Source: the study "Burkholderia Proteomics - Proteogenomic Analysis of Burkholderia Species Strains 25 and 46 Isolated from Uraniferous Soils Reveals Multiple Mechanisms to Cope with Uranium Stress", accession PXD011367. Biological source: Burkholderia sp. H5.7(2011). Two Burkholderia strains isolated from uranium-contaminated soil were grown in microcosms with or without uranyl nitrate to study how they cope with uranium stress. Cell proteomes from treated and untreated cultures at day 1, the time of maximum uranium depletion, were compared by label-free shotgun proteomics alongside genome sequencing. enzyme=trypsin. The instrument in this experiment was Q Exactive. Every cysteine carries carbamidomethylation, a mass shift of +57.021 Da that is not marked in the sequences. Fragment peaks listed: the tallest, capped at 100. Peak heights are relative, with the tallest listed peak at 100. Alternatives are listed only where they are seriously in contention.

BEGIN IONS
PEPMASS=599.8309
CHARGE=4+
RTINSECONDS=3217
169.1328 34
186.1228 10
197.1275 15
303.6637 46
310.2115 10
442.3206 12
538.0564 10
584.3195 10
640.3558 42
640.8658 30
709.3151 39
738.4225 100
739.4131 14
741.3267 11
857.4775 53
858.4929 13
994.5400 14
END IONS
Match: FFDDALIVPVLTAHPTEVQRK
Certainty: 90%
Close rivals: none close
Precursor mass error: +1.9 ppm | Intensity explained: 66% | Cleavages seen: 5 of 20 | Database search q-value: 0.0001 | Order taken from the database: F1-L6, I7-V8, P9-V10, L11-A13, P15-K21
Peak annotations: 738.4225 -> y13++; 857.4775 -> y7+; 640.3558 -> y11++; 709.3151 -> b6+; 169.1328 -> internal VP-CO; 197.1275 -> internal VP; 994.5400 -> y8+; 310.2115 -> internal IVP